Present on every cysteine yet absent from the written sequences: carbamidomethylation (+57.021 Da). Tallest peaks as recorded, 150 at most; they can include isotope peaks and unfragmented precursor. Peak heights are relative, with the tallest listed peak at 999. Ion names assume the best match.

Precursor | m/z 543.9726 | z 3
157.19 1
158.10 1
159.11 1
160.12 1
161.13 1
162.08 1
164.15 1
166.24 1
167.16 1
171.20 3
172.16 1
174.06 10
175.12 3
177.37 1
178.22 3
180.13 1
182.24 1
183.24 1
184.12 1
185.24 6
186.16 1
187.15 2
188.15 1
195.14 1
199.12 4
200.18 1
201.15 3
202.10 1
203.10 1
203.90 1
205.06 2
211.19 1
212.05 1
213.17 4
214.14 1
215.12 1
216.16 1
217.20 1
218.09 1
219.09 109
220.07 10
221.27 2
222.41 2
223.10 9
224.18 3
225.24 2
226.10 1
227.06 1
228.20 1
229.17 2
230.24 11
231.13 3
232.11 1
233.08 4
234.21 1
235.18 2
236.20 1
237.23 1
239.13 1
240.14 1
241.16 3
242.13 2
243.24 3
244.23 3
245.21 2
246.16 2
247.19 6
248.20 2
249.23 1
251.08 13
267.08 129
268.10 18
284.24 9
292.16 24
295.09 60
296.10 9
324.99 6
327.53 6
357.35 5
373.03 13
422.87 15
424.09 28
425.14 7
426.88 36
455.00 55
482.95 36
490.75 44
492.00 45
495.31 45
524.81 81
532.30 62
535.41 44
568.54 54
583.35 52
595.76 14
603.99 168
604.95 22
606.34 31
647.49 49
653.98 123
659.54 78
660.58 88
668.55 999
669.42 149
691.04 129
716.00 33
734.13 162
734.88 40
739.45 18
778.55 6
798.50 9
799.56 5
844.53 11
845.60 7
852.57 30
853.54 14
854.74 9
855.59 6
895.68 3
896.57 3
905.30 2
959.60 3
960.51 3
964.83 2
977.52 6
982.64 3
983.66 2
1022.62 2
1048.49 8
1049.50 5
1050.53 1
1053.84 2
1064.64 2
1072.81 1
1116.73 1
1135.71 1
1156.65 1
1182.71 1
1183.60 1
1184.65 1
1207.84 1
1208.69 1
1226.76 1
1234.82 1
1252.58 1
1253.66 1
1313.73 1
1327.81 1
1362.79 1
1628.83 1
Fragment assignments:
  668.55 y12(2+)
  603.99 y11(2+)
  734.13 y13(2+)
  267.08 a2
  659.54 y12-H2O(2+)
  295.09 b2
  426.88 y8(2+)
  852.57 y8
  424.09 b3
  853.54 y8 iso1
  425.14 b3 iso1
Candidate sequences: {"YMEAFK[+8.0142]PFLGIGLK[+8.0142]": 0.99}
Precursor mass error: -0.7 ppm
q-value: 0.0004
Organism: Homo sapiens
Residues whose order the peaks leave open: A4-K6, P7-K14

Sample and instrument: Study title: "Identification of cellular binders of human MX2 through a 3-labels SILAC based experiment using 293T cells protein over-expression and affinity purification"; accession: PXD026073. The sample was prepared from Homo sapiens. The sample: strain: 293T; material: cell lysate; extract: streptavidin affinity purification. Enzymatic digestion was performed using trypsin. The instrument in this experiment was LTQ Orbitrap Velos. Low-resolution MS/MS; allow 0.5 m/z on fragment masses.